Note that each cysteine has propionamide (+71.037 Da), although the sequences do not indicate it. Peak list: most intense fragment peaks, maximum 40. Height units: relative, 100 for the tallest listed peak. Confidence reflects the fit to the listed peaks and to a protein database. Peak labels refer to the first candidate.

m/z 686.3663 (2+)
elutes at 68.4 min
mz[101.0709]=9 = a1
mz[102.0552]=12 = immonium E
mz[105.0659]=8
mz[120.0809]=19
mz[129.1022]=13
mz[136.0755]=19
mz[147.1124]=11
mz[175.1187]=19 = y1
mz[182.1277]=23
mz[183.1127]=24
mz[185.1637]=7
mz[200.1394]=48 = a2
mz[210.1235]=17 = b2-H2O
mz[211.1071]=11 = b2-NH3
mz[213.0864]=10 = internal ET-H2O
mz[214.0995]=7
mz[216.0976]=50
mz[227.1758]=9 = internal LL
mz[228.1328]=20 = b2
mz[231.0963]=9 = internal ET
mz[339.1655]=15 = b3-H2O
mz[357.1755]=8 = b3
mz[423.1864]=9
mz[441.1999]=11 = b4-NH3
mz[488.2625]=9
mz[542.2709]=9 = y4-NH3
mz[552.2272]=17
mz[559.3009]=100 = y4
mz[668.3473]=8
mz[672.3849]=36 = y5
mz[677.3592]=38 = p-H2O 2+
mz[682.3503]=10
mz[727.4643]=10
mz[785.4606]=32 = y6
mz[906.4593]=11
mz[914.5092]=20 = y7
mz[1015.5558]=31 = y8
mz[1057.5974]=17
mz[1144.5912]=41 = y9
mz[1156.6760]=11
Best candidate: QVETELLPCLR (confidence 0.99)
Formula: C59H102N16O19S | Monoisotopic mass: 1370.7228 Da | Intensity explained: 64% | Cleavages seen: 7 of 10 | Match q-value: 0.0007 | Measured neutral mass: 1370.718 Da

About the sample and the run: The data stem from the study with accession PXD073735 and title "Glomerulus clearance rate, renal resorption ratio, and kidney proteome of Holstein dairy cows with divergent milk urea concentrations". Sampled organism(s): Bos taurus. Conditions of this sample: strain: German Holstein; material: kidney cortex and medulla; medium: total mixed ration, 15% crude protein. Enzyme: trypsin. For these measurements the instrument was Q Exactive HF.